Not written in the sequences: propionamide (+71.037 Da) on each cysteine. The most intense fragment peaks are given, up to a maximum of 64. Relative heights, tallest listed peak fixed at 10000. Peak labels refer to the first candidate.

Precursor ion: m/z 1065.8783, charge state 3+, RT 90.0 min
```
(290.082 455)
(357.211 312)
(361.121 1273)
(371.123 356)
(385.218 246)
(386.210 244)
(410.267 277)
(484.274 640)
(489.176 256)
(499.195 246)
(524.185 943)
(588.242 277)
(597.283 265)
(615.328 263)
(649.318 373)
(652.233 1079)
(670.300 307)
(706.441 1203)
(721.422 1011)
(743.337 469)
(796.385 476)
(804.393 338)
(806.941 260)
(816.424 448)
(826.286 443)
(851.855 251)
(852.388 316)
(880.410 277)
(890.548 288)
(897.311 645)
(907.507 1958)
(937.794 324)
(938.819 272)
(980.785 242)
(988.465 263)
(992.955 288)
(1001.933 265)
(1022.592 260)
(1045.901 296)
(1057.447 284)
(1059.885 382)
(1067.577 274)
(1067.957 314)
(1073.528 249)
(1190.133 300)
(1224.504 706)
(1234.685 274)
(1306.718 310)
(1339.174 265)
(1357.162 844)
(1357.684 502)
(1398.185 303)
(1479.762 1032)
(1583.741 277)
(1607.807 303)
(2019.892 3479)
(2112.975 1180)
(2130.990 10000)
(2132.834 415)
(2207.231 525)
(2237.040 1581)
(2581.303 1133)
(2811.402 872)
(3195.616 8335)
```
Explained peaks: 386.210 is b6-H2O(2+), 489.176 is QCAD internal, 721.422 is y6, 907.507 is y7, 1234.685 is y10, 1479.762 is y12, 1607.807 is y13, 2112.975 is y17-H2O, 2130.990 is y17
Putative IDs:
- VFREEKYLCDAYQCADVIWQYGLLK, good
Modifications: only the fixed ones; Elemental formula: C147H219N35O41S2; Monoisotopic mass: 3194.5569 Da; Precursor error: +17.6 ppm; Bond coverage: 6 of 24; Taxon: Homo sapiens; Measured neutral mass: 3194.613 Da; Order taken from the database: V1-L8, C9-Y12, C14-A15, D16-I18, Q20-K25

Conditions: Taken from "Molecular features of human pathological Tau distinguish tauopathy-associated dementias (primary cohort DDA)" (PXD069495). Sampled organism(s): Homo sapiens. Conditions of this sample: material: cerebral cortex; clinical group: chronic traumatic encephalopathy; extract: sarkosyl-insoluble fraction. Protein digestion was performed with trypsin. Source instrument: timsTOF Pro.